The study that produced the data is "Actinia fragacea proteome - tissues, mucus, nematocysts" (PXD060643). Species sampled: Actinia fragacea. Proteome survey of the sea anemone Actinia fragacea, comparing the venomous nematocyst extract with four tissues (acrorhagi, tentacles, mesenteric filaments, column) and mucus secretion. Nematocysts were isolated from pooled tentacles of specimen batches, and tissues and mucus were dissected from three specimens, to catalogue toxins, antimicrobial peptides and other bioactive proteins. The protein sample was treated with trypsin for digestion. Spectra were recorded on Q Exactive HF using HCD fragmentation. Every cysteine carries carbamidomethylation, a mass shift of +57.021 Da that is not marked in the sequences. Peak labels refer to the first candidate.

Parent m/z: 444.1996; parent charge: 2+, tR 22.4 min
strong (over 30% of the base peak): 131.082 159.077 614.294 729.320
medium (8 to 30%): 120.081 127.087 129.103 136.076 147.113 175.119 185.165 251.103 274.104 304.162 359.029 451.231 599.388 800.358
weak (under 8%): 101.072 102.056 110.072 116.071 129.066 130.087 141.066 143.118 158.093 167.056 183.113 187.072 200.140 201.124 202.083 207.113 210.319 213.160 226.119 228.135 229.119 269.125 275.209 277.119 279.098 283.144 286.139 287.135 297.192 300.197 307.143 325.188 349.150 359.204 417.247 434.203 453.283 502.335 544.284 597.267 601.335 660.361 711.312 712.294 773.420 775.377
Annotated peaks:
- y1, 175.119
- y2, 304.162
- y3, 451.231
- y4, 614.294
- y5, 729.320
- y6, 800.358
- b2, 159.077
- b3, 274.104
- y1-NH3, 158.093
- y2-NH3, 287.135
- y3-NH3, 434.203
- y4-NH3, 597.267
- y5-H2O, 711.312
- y5-NH3, 712.294
- b2-H2O, 141.066
- a2, 131.082
- internal AD, 187.072
- internal DY-CO, 251.103
- internal FE, 277.119
- internal DY, 279.098
- imm(E), 102.056
- imm(F), 120.081
- imm(Y), 136.076
Peptide: SADYFER
Reliability: 99%
Modifications: none | Chemical formula: C39H54N10O14 | Theoretical neutral mass: 886.3821 Da | Intensity explained: 65% | Backbone bonds with an ion: 6 of 6 | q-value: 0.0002 | Neutral mass: 886.385 Da